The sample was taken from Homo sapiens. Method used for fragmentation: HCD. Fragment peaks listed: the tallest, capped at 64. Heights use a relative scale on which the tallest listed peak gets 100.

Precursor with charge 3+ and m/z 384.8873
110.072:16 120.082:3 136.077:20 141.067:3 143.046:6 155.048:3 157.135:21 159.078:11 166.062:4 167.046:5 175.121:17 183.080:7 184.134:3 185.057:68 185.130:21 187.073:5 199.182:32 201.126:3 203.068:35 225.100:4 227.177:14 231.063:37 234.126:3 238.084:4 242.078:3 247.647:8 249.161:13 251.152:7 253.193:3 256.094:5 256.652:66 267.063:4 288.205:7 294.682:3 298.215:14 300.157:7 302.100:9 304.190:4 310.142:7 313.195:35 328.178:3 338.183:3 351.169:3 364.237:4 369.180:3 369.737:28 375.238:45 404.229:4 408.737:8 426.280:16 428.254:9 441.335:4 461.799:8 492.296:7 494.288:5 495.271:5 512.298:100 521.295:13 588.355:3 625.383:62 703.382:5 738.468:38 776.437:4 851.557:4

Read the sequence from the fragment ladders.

Precursor m/z 384.8873, charge 3+, neutral mass 1151.640 Da.

From the C-terminus, the y series, with water plus one proton (19.018) as its origin:
y1 175.121: +156.103 = R
y2 288.205: +113.084 = L/I
y3 375.238: +87.033 = S
y4 512.298: +137.060 = H
y5 625.383: +113.085 = L/I
y6 738.468: +113.085 = L/I
y7 851.557: +113.089 = L/I
Mass difference, last y ion to MH+: 301.09 = a gap consistent with D + W

Here is the b series, read from the N-terminus and starting from a proton (1.007):
b2 231.063: +230.056 = perhaps D + D
b3 302.100: +71.037 = A

Result: (230.056 Da)ALLLHSLR, incomplete where a mass is shown. Mass does not tell L from I, so L stands for either.

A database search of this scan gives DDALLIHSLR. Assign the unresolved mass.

- DD: calculated 230.054, observed 230.056
Peptide mass: 1151.630 Da (calculated).

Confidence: 0.99
Fragment assignments:
- 110.07: Imm-H
- 157.14: internal-AL-CO
- 159.08: internal-DA-CO
- 175.12: y1
- 185.13: internal-AL
- 187.07: internal-DA
- 199.18: internal-LL-CO
- 201.13: internal-SL
- 203.07: a2
- 225.10: internal-HS
- 227.18: internal-LL
- 231.06: b2
- 247.65: y4-H2O(2+)
- 251.15: internal-IH
- 256.65: y4(2+)
- 288.21: y2
- 298.22: internal-ALL
- 300.16: internal-DAL
- 302.10: b3
- 304.19: y5-H2O(2+)
- 313.20: y5(2+)
- 338.18: internal-IHS
- 364.24: internal-LIH
- 369.74: y6(2+)
- 375.24: y3
- 426.28: y7(2+)
- 461.80: y8(2+)
- 494.29: y4-H2O
- 495.27: y4-NH3
- 512.30: y4
- 625.38: y5
- 738.47: y6
- 851.56: y7